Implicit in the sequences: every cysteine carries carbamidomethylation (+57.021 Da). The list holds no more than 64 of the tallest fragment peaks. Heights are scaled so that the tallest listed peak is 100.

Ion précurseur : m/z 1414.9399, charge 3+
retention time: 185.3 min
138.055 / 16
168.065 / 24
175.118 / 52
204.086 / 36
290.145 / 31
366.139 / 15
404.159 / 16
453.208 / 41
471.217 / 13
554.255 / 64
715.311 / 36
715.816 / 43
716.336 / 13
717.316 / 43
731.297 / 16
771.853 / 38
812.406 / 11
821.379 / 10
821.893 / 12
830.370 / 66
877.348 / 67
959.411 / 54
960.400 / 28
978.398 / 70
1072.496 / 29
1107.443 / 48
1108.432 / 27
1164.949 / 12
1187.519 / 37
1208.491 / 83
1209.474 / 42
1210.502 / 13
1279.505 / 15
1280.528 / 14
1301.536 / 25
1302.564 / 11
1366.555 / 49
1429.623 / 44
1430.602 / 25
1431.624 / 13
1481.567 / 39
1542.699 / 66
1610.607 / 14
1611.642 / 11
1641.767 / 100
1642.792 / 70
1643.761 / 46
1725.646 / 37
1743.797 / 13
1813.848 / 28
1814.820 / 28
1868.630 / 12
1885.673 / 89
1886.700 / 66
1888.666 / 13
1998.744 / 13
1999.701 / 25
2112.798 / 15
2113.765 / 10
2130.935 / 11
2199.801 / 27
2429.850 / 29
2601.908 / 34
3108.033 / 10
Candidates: {"KCDPTEVELDNQIVTATQSNICDEDSATETCYTYDR isolated at M+1": "favoured", "KCDPTEVELDNQIVTATQ(deam)SNICDEDSATETCYTYDR": "outside chance"}
Protein: Immunoglobulin J chain (JCHAIN, P01591); Location: 93-128; Observed mass: 4241.798 Da (M+1 peak)
Ions assigned (first sequence):
m/z 175.118: y1
m/z 290.145: y2
m/z 404.159: b3
m/z 453.208: y3
m/z 471.217: internal LDNQ
m/z 554.255: y4
m/z 715.311: b12^2+
m/z 715.816: b12^2+ isotope
m/z 717.316: y5
m/z 731.297: b6
m/z 771.853: b13^2+
m/z 821.379: b14^2+
m/z 830.370: b7
m/z 877.348: y6
m/z 959.411: b8
m/z 960.400: y7-H2O
m/z 978.398: y7
m/z 1072.496: b9
m/z 1107.443: y8
m/z 1187.519: b10
m/z 1208.491: y9
m/z 1279.505: y10
m/z 1366.555: y11
m/z 1429.623: b12
m/z 1481.567: y12
m/z 1542.699: b13
m/z 1610.607: y13
m/z 1641.767: b14
m/z 1725.646: y14
m/z 1813.848: b16
m/z 1868.630: y15-NH3
m/z 1885.673: y15
m/z 1998.744: y16
m/z 2112.798: y17
m/z 2199.801: y18

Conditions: The specimen is from Homo sapiens. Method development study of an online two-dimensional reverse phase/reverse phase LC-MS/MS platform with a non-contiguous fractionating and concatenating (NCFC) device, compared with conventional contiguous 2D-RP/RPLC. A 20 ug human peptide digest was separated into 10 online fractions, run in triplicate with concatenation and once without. Recorded for this sample: fraction: 09. Cleaved with trypsin. Fragmentation was done with HCD.